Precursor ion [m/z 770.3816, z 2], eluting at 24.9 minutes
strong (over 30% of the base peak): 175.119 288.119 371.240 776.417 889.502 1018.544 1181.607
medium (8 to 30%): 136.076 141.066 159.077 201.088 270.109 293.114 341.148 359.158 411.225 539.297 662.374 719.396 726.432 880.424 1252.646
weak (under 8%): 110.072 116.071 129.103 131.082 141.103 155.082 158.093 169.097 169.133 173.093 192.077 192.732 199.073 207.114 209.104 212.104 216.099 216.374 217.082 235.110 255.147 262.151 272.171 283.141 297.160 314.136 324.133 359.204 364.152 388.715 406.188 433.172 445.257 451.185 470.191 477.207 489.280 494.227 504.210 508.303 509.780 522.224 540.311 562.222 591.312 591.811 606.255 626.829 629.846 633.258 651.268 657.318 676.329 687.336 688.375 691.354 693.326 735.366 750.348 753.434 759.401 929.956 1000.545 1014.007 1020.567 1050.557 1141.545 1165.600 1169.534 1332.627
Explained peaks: 175.119 is y(1) +R, 371.240 is y(3) +PV, 508.303 is y(4) +H, 662.374 is y(6) +PG, 719.396 is y(7) +G, 776.417 is y(8) +G, 388.715 is y(8)++, 889.502 is y(9) +L, 445.257 is y(9)++, 1018.544 is y(10) +E, 509.780 is y(10)++, 1181.607 is y(11) +Y, 591.312 is y(11)++, 1252.646 is y(12) +A, 626.829 is y(12)++, 691.354 is y(13)++ +E, 159.077 is b(2) +AS, 288.119 is b(3) +E, 359.158 is b(4) +A, 522.224 is b(5) +Y, 651.268 is b(6) +E, 1169.534 is b(12), 158.093 is y(1)-NH3, 759.401 is y(8)-NH3, 1000.545 is y(10)-H2O, 141.066 is b(2)-H2O, 270.109 is b(3)-H2O, 341.148 is b(4)-H2O, 504.210 is b(5)-H2O, 633.258 is b(6)-H2O, 131.082 is a(2), 494.227 is a(5), 155.082 is internal GP, 173.093 is internal EA-CO, 199.073 is internal SE-H2O, 201.088 is internal EA, 207.114 is internal AY-CO, 212.104 is internal GGP, 217.082 is internal SE, 235.110 is internal AY, 293.114 is internal YE, 364.152 is internal EAY, 451.185 is internal SEAY, 110.072 is immonium H, 136.076 is immonium Y, 591.811 is y(11)++ 13C
Rank 1: ASEAYELGGPGHPVR
P(correct): 0.99
Modified residues: none
Formula: C67H102N20O22
Mass error: +0.6 ppm
Backbone bonds with an ion: 11 of 14
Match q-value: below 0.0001
Observed mass: 1538.749 Da
Order taken from the database: A1-S2, P10-G11, P13-V14

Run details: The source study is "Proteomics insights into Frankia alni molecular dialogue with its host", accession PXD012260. This sample is of Frankia alni ACN14a origin. Proteins briefly run into SDS-PAGE, excised as a single band, trypsin-digested; peptides analysed by nanoLC-MS/MS on a Q Exactive HF. Sample conditions: strain: ACN14a. Digestion: trypsin.